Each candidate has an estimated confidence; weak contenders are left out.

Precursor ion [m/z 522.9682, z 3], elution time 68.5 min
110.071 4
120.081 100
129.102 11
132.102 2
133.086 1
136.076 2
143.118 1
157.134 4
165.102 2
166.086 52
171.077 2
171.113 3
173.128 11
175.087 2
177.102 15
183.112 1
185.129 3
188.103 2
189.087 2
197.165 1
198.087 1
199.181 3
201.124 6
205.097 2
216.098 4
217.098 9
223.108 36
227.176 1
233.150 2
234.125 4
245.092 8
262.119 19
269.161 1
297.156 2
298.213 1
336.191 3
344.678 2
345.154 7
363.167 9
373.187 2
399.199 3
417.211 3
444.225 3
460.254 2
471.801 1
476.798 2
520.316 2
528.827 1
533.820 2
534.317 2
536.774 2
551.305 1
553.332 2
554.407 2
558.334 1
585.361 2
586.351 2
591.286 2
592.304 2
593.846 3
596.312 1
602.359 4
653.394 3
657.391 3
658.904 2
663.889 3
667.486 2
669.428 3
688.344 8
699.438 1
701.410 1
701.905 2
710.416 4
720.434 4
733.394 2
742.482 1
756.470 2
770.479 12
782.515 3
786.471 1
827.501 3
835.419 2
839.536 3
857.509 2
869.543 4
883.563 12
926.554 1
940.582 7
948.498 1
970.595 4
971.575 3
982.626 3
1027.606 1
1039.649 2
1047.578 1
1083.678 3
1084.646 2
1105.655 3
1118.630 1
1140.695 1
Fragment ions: 166.09 (y1), 223.11 (y2), 336.19 (y3), 520.32 (y5), 1105.66 (y10), 553.33 (y10 2+), 653.39 (y12 2+), 710.42 (y13 2+), 262.12 (b2), 363.17 (b3), 1047.58 (b9), 1118.63 (b10), 701.41 (b13 2+), 205.10 (y2-H2O), 701.91 (y13-NH3 2+), 245.09 (b2-NH3), 345.15 (b3-H2O), 444.23 (b4-H2O), 551.31 (b10-NH3 2+), 663.89 (b12-H2O 2+), 234.13 (a2), 143.12 (internal LG-CO), 157.13 (internal IA-CO), 171.11 (internal LG), 173.13 (internal TV-CO), 183.11 (internal TV-H2O), 185.13 (internal IA), 188.10 (internal NT-CO), 198.09 (internal NT-H2O), 199.18 (internal IL-CO), 201.12 (internal TV), 216.10 (internal NT), 227.18 (internal IL), 298.21 (internal IAI), 120.08 (F immonium)
Peptide call: FNTVTDKKIAILGF
P(correct): 99%
Molecular formula: C74H119N17O20
Theoretical neutral mass: 1565.8817 Da
Precursor mass error: +0.7 ppm
Share of listed intensity explained: 61%
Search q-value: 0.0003
Species: Homo sapiens

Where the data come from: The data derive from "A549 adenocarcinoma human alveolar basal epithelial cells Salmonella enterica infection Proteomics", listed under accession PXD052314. The study's record names Escherichia coli and Homo sapiens. The sample: strain: A549; material: cells. Was there a digestion step? No, the peptides were measured without protease treatment. Spectra were recorded on Orbitrap Exploris 480 using HCD fragmentation.